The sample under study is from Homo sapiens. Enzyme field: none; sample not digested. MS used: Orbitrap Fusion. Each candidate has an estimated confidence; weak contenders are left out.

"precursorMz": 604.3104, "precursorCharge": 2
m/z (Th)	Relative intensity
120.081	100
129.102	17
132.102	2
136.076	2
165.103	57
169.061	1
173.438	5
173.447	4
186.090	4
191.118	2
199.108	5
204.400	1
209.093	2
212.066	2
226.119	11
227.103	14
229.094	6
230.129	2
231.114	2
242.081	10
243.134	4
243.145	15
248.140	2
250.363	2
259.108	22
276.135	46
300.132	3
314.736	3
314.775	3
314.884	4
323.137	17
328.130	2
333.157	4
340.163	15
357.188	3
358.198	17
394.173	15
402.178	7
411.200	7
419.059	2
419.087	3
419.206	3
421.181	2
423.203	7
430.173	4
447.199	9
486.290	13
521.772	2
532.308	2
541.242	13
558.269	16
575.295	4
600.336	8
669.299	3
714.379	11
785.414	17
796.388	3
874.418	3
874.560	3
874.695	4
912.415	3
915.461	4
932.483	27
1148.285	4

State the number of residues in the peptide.
The peptide is 10 residues long.

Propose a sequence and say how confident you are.
FQFANNKPEI, probability 99%

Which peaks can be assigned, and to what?
120.08 (immonium F) | 132.10 (y1) | 186.09 (internal AN) | 199.11 (internal PE-28) | 209.09 (internal PE-18) | 227.10 (internal PE) | 229.09 (internal NN) | 243.13 (y2-18) | 243.15 (internal NK) | 248.14 (a2) | 259.11 (b2-17) | 276.14 (b2) | 300.13 (internal ANN) | 333.16 (internal FAN) | 357.19 (internal NNK) | 358.20 (y3) | 423.20 (b3) | 447.20 (internal FANN) | 486.29 (y4) | 521.77 (y9-18(2+)) | 600.34 (y5) | 714.38 (y6) | 785.41 (y7) | 915.46 (y8-17) | 932.48 (y8)

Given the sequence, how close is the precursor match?
Theoretical m/z = 604.3089, thus error = +2.4 ppm.

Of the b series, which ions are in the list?
b2 and b3.

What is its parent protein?
Dystrophin (DMD, P11532), residues 3267 to 3276.

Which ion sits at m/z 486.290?
Identity of m/z 486.290: y4 - the last 4 residues (KPEI), charge 1+.